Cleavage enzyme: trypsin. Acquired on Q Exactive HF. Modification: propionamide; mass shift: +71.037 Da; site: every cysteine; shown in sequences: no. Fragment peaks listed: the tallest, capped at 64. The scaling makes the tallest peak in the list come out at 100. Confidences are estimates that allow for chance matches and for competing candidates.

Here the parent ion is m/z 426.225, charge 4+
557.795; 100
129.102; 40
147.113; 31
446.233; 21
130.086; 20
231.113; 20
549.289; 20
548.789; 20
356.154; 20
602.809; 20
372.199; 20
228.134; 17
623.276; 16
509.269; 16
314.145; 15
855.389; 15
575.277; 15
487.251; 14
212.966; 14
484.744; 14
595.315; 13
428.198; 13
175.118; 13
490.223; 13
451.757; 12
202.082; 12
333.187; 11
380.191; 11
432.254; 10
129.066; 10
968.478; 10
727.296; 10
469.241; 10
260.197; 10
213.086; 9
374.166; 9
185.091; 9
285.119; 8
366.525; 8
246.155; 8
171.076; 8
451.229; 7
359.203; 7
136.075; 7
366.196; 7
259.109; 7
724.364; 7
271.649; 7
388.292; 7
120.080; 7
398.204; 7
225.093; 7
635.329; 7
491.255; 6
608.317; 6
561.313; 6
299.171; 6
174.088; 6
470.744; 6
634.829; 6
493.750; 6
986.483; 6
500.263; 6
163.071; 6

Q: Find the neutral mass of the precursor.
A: M = (m/z − 1.00728) × 4 = 1700.871 Da.

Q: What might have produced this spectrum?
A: INSTATPDQDRDKIK
Reliability: high, 99%
Competing matches: none found

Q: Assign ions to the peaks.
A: y1-18 (129.102), y1-17 (130.086), y1 (147.113), b2 (228.134), y2 (260.197), y9^3+ (372.199), internal NSTA (374.166), y3 (388.292), b4-18 (398.204), y7^2+ (451.757), b5-18 (469.241), b5 (487.251), y8-18^2+ (500.263), y8^2+ (509.269), y9-18^2+ (548.789), y9-18^2+ M+1 (549.289), y9^2+ (557.795), y10^2+ (608.317), y11-18^2+ (634.829), y11-17^2+ (635.329), internal PDQDRD (727.296)

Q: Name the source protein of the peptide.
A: non-specific serine/threonine protein kinase (SLK, G3X696), residues 1097 to 1111.

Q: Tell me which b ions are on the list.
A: b2 and b5.

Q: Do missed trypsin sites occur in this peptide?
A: The chain stayed uncut after R11 and K13, which makes 2.

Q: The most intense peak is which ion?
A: The identity of the m/z 557.795 peak is y9^2+: the last 9 residues (PDQDRDKIK), charge 2+.